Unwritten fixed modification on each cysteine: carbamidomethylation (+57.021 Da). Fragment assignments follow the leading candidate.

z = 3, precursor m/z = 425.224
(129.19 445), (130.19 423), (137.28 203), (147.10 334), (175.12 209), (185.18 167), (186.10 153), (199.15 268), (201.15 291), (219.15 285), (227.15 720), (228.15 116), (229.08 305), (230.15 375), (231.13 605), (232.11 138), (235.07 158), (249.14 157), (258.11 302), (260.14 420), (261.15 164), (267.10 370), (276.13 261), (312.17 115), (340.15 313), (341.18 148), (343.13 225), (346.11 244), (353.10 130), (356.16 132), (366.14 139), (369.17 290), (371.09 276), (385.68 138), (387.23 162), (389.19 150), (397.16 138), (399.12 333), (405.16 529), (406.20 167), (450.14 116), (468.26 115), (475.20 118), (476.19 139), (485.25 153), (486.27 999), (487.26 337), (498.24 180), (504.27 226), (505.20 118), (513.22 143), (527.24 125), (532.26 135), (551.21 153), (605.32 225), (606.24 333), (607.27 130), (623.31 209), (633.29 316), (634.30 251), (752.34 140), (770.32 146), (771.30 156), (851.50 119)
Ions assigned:
ion	m/z
y1	147.10
y2	260.14
y3	389.19
y4	486.27
y5	623.31
y5 2+	312.17
y6	752.34
y7	851.50
b2	276.13
y1-H2O	129.19
y4-H2O	468.26
b2-H2O	258.11
b3-H2O	405.16
b4-H2O	504.27
b3-H2O isotope	406.20
y4 isotope	487.26
Matches:
* QFFVEHPEIK - 99%
Modifications: none
Bonds covered: 8 of 9
Protein: Pentapeptide repeat (Tery_0271, Q119S0)
Protein's organism: Trichodesmium erythraeum

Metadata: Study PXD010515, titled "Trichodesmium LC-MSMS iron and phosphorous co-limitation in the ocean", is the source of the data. Organism: Trichodesmium erythraeum IMS101. Sample conditions: strain: IMS101. Protease for the digest: trypsin. Instrument: Orbitrap Fusion. MS2 resolution: low (0.5 m/z tolerance).